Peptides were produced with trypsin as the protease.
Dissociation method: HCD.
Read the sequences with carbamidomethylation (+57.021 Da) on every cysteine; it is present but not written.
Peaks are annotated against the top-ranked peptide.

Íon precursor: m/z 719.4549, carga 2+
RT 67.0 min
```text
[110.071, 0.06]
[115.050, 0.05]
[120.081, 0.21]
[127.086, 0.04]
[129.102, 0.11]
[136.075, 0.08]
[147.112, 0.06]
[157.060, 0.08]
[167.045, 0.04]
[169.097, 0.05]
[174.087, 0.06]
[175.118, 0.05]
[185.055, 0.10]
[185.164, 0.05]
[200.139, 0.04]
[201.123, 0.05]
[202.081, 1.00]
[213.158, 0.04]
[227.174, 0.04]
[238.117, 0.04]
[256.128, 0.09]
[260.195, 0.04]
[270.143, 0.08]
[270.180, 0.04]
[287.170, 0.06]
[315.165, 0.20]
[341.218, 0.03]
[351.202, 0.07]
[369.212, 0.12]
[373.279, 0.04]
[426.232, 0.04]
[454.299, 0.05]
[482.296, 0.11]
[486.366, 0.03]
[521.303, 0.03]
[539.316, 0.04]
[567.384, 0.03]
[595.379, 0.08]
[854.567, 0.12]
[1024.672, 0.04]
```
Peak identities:
147.112,y1
260.195,y2
373.279,y3
486.366,y4
854.567,y8
1024.672,y10
202.081,b2
315.165,b3
129.102,y1-H2O
185.055,b2-NH3
174.087,a2
287.170,a3
169.097,internal PA
185.164,internal IV-CO
201.123,internal SL
213.158,internal IV
227.174,internal LL
238.117,internal PAS-H2O
256.128,internal PAS
270.180,internal IVG
369.212,internal LPAS
482.296,internal PASLL
595.379,internal PASLLL
Candidates, best first:
* SNIVGLPASLLLLK - almost certain
Mods: none; Bond coverage: 8 of 13; Order taken from the database: S1-N2, G5-L6, P7-L10